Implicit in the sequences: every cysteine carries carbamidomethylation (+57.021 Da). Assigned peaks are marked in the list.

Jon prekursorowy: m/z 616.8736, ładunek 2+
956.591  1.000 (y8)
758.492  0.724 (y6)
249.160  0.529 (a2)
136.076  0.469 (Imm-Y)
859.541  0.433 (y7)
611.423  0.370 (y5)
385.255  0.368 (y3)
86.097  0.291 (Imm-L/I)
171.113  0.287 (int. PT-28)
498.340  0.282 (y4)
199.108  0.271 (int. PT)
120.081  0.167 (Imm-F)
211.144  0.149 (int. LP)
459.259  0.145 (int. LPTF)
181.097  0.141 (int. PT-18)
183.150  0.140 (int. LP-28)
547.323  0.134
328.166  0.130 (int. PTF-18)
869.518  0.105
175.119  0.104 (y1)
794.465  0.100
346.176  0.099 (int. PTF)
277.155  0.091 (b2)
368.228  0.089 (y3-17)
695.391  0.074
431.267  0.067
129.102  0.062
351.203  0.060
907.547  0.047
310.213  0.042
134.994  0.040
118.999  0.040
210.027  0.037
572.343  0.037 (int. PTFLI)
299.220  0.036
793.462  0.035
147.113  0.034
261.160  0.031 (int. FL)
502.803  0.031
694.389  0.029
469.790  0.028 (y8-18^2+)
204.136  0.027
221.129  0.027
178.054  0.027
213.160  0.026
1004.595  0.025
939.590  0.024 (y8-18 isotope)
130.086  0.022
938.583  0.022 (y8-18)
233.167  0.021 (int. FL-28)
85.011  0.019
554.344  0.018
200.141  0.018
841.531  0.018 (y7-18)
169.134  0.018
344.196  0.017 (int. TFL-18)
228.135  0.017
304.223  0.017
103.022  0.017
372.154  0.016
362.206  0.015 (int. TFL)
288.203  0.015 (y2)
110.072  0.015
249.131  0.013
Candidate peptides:
1. YLPTFLIPLR: almost certain
Molecular formula: C62H97N13O13 | Calculated monoisotopic mass: 1231.7329 Da | Bond coverage: 8 of 9 | Protein: Efficient mitochondria targeting-associated protein 19 (EMA19, Q12155) | Protein positions: 148-157 | Cleavage: one end was not made by the enzyme | Order not shown by the fragments: Y1-L2

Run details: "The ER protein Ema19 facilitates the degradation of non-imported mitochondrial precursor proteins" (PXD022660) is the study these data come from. The study covers Chlamydomonas reinhardtii and Saccharomyces cerevisiae. Sample details: material: cell lysate; medium: full medium with 2% glucose; extract: GFP-Trap co-immunoprecipitation, on-bead tryptic digest. The protein sample was treated with trypsin for digestion. Tandem mass spectra were obtained on Q Exactive HF. Fragment m/z values are singly charged equivalents where a charge could be assigned, and as recorded otherwise.